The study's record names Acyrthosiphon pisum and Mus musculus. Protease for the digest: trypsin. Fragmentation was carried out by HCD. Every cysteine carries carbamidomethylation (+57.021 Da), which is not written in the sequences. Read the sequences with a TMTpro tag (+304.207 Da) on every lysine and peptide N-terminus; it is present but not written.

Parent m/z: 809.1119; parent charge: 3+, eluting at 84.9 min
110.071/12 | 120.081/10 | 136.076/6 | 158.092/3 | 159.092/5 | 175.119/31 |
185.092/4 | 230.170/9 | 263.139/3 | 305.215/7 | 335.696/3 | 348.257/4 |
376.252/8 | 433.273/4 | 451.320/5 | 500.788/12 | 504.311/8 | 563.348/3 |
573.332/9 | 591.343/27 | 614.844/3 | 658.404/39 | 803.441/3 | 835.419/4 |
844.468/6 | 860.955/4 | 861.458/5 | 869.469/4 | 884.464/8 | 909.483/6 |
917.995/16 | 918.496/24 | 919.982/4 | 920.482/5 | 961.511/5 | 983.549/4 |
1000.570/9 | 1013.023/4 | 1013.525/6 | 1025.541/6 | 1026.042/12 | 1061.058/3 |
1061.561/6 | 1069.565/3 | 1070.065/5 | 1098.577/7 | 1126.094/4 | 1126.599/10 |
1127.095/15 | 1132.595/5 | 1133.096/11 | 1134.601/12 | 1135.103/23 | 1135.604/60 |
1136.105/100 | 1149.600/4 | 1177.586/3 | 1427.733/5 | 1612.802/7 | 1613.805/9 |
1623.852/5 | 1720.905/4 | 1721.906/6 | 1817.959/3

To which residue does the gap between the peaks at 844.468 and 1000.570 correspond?
A residue mass of 156.101, that of arginine (R), matches the observed gap of 156.102.

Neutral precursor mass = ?
The expression (m/z − 1.00728) × 3 evaluates to 2424.314 Da.

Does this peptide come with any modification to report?
Modifications to report: none.

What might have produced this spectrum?
  AGASPPPVSELDRADAWLLR [confident]

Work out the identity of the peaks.
175.119 (y1) | 658.404 (y5) | 844.468 (y7) | 1000.570 (y8) | 500.788 (y8++) | 614.844 (y10++) | 869.469 (y15++) | 917.995 (y16++) | 961.511 (y17++) | 1025.541 (y19++) | 376.252 (b1) | 433.273 (b2) | 504.311 (b3) | 591.343 (b4) | 884.464 (b15++) | 919.982 (b16++) | 1013.023 (b17++) | 1069.565 (b18++) | 158.092 (y1-NH3) | 983.549 (y8-NH3) | 1098.577 (y9-NH3) | 1427.733 (y12-NH3) | 1623.852 (y14-NH3) | 1720.905 (y15-NH3) | 860.955 (y15-NH3++) | 1817.959 (y16-NH3) | 909.483 (y16-NH3++) | 573.332 (b4-H2O) | 1061.058 (b18-NH3++) | 348.257 (a1) | 563.348 (a4) | 803.441 (precursor-NH3+++) | 185.092 (SP internal) | 159.092 (immonium W) | 305.215 (tag ion) | 861.458 (y15-NH3++ iso1) | 918.496 (y16++ iso1) | 920.482 (b16++ iso1) | 1013.525 (b17++ iso1) | 1026.042 (y19++ iso1) | 1061.561 (b18-NH3++ iso1) | 1070.065 (b18++ iso1) | 1721.906 (y15-NH3 iso1)